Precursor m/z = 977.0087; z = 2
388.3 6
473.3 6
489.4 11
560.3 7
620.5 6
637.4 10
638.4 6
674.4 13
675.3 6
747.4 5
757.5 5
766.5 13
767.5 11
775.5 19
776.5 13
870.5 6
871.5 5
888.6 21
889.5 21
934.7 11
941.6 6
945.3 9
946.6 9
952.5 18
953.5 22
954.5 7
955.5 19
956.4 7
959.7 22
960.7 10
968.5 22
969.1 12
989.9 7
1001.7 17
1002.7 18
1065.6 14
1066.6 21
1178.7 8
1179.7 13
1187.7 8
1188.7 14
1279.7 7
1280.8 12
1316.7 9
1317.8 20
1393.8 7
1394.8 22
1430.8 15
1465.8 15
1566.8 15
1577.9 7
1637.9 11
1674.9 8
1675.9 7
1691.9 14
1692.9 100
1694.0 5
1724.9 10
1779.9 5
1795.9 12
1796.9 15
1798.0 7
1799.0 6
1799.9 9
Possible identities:
#1 [TMT6plex]-SATANTILGEEIFDSR (prob. 0.99)
Precursor mass error: -1.3 ppm
Explained intensity: 31%
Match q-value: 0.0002
Source protein: GTPase IMAP family member 7 (GIMAP7, Q8NHV1)
Position in protein: 22-37
Taxon: Homo sapiens
Peak labels: {"b7+": 888.6, "b6+": 775.5, "y8+": 952.5, "b8+": 1001.7, "b14+": 1691.9, "y9+": 1065.6, "y6+": 766.5, "b5+": 674.4, "b3+": 489.4, "y5+": 637.4, "b11+": 1316.7, "y10+": 1178.7, "b10+": 1187.7, "b14-NH3+": 1674.9, "b4+": 560.3, "y11+": 1279.7, "b14-NH3+ iso1": 1675.9, "y12+": 1393.8, "b2+": 388.3, "y5-NH3+": 620.5, "b7-H2O+": 870.5, "b5+ iso1": 675.3, "y5+ iso1": 638.4, "b6-H2O+": 757.5, "a6+": 747.4}

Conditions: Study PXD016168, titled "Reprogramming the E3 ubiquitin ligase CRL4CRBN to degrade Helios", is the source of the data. The sample derives from Homo sapiens. Sample details: run type: fraction series; strain: Jurkat; material: cells; health: T-cell acute lymphoblastic leukemia cell line; time: 4 hours; tmt channels: vehicle (DMSO) x3, ALV1 1 µM, ALV2 1 µM; fraction: 23. The proteins were cleaved with trypsin. The mass spectrometer used was Orbitrap Fusion Lumos, with CID as the fragmentation method. Expect fragment mass errors of up to 0.5 m/z.